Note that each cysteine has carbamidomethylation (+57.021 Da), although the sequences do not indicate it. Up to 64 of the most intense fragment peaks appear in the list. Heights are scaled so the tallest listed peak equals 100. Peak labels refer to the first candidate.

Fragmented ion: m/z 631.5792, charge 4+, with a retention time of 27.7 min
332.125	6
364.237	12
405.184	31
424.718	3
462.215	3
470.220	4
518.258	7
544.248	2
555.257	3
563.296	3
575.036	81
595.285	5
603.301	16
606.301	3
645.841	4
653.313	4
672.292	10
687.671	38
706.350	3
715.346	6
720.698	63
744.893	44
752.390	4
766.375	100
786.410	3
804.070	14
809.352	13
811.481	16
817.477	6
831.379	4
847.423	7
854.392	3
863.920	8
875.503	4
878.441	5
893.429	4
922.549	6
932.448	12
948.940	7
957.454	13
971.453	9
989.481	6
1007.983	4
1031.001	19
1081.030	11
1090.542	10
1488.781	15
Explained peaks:
364.237 → b3
424.718 → y6^2
518.258 → b9^2
575.036 → y19^4
645.841 → y10^2
687.671 → y17^3
720.698 → y18^3
744.893 → y12^2
766.375 → y19^3
804.070 → y20^3
1031.001 → y17^2
1090.542 → y8
1488.781 → y12
Peptide call: IIHVGERDDPTTVIEREEWTK
Assignment confidence: high, 90%
Mods: none
Molecular formula: C110H175N31O37
Bond coverage: 8 of 20
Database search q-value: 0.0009
Precursor neutral mass: 2522.288 Da

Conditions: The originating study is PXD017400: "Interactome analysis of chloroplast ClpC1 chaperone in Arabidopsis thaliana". Sampled organism(s): Arabidopsis thaliana. Sample conditions: material: rosette leaf, StrepTactin affinity eluate. Cleaved with trypsin. MS/MS acquired on Q Exactive.